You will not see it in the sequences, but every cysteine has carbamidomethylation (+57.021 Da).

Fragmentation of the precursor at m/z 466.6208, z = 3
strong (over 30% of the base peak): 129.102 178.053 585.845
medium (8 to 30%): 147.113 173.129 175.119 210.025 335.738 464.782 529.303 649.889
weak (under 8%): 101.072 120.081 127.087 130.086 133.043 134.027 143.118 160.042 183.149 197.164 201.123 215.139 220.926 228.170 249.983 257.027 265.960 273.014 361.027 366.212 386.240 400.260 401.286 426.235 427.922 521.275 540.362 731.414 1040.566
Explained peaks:
ion	m/z
y1 +R	175.119
y3 +II	401.286
y5^2 +IR	335.738
y6^2 +E	400.260
y7^2 +E	464.782
y8^2 +E	529.303
y9^2 +I	585.845
y10^2 +K	649.889
b2 +VK	228.170
y4-NH3	540.362
y8-NH3	1040.566
Candidate peptides:
1) VKIEEEIRIIR (confidence 0.99)
Modifications: none
Molecular formula: C62H112N18O18
Precursor error: +0.3 ppm
Explained intensity: 38%
Bonds covered: 8 of 10

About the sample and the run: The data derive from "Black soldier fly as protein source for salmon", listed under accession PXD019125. Species: Salmo salar. Skin mucus soluble protein (20 µg in PBS, pH 8 with ammonium bicarbonate) digested with trypsin overnight; nanoLC (Ultimate 3000) coupled to Q Exactive LC-MS/MS; MaxQuant label-free (MaxLFQ) quantification against salmon proteome. Sample conditions: material: skin mucus; time: 7 weeks of feeding. The protease here was trypsin. Instrument: Q Exactive (fragmentation by HCD).